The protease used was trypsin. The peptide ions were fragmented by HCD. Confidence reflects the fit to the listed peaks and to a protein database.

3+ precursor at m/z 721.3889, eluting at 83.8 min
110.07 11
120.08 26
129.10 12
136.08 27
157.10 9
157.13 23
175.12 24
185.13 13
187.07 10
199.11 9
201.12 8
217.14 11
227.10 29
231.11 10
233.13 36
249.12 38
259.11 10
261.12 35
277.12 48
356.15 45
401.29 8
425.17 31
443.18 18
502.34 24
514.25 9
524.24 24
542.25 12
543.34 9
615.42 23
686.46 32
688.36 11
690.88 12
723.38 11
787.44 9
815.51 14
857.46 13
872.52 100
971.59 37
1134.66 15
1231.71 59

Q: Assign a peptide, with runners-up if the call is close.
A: EFIPEESVPYVGEALTILR (confidence 90%)

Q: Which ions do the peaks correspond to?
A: 120.08 imm(F), 129.10 internal VG-CO, 136.08 imm(Y), 157.10 internal VG, 157.13 internal AL-CO, 175.12 y1, 185.13 internal AL, 187.07 internal GE, 199.11 internal PE-CO, 227.10 internal PE, 233.13 internal PY-CO, 249.12 a2, 259.11 b2-H2O, 261.12 internal PY, 277.12 b2, 356.15 internal PEE, 401.29 y3, 443.18 internal PEES, 502.34 y4, 542.25 internal PEESV, 615.42 y5, 686.46 y6, 872.52 y8, 971.59 y9, 1134.66 y10, 1231.71 y11

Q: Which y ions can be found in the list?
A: y1, y3, y4, y5, y6, y8, y9, y10 and y11.

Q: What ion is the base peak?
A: Ion: y8. m/z: 872.52. Corresponds to the last 8 residues (GEALTILR), charge 1+.

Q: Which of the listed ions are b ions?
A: b2.